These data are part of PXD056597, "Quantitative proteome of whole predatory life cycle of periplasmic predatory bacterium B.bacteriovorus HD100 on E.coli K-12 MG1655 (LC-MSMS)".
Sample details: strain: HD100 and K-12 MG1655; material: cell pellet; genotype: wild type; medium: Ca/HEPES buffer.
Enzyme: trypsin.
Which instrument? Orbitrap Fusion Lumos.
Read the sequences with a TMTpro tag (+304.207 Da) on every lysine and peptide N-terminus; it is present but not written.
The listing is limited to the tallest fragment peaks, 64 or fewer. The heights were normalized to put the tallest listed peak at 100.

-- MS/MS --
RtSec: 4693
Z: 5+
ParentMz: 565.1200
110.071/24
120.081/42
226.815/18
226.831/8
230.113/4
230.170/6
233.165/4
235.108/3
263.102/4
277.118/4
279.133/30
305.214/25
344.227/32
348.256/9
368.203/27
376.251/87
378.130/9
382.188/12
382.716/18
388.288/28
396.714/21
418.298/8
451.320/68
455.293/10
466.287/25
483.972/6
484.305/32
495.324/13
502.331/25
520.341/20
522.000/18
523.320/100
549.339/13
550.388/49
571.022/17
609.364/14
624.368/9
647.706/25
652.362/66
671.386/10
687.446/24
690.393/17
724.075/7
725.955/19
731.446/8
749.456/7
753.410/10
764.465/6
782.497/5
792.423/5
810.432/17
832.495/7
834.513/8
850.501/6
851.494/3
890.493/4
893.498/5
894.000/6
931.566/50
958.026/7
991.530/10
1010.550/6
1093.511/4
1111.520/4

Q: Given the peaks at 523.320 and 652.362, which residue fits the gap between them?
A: The separation is 129.042, consistent with glutamate (E) at residue mass 129.043.

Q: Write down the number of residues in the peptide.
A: The peptide has 17 residues.

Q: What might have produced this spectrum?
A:
1. AFETGADDFISKPFHVK, almost certain

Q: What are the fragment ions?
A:
mz,ion
110.071,immonium H
120.081,immonium F
230.113,TGA internal
235.108,DF-CO internal
263.102,DF internal
277.118,FE internal
305.214,tag ion
344.227,y3++
348.256,a1
376.251,b1
378.130,DDF internal
382.188,PFH internal
451.320,y1
455.293,y6+++
466.287,y5++
484.305,y7+++
495.324,a2
502.331,SK-H2O internal
520.341,SK internal
522.000,y8+++
523.320,b2
550.388,y2
571.022,y9+++
609.364,y10+++
624.368,a3
647.706,y11+++
652.362,b3
671.386,y12+++
687.446,y3
690.393,y13+++
724.075,y14+++
725.955,y7++
753.410,b4
764.465,SKPF internal
782.497,y8++
792.423,b5-H2O
810.432,b5
834.513,y4
931.566,y5
1093.511,b8-H2O
1111.520,b8

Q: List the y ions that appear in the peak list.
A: y1, y2, y3, y4, y5, y6, y7, y8, y9, y10, y11, y12, y13 and y14.

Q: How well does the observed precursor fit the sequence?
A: The calculated m/z is 565.1199, so the error is +0.1 ppm.

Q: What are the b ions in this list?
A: b1, b2, b3, b4, b5 and b8.